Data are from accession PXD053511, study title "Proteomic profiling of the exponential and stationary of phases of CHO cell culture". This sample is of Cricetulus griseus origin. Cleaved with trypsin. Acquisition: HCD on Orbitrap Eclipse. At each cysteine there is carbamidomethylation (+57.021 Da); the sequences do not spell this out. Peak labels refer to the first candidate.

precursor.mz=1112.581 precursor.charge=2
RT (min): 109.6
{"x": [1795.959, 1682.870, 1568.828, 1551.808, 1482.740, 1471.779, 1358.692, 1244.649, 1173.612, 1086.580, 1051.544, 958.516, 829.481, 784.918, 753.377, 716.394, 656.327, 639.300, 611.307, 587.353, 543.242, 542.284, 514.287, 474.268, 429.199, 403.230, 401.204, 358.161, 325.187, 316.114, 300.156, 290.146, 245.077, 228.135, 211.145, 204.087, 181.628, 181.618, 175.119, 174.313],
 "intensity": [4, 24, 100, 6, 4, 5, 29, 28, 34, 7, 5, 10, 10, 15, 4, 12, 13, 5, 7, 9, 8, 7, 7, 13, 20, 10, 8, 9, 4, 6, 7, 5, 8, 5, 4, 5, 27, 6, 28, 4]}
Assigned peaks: y1+ at 175.119, internal PL at 211.145, internal LN at 228.135, internal DE at 245.077, y2+ at 290.146, b3+ at 300.156, internal ADE at 316.114, internal LNP at 325.187, internal DEL at 358.161, a4+ at 401.204, y3+ at 403.230, b4+ at 429.199, y4+ at 474.268, a5+ at 514.287, b5+ at 542.284, y5+ at 587.353, b6-NH3+ at 639.300, b6+ at 656.327, y6+ at 716.394, b7+ at 753.377, y14++ at 784.918, y7+ at 829.481, y8+ at 958.516, b10+ at 1051.544, y9+ at 1086.580, y10+ at 1173.612, y11+ at 1244.649, y12+ at 1358.692, y13+ at 1471.779, y14-NH3+ at 1551.808, y14+ at 1568.828, y15+ at 1682.870, y16+ at 1795.959
Candidate peptides:
1. LADELNPLNASQEIELALDR, probability 0.99
Mods: none | Calculated mass: 2223.1383 Da | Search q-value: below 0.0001 | Neutral mass: 2223.147 Da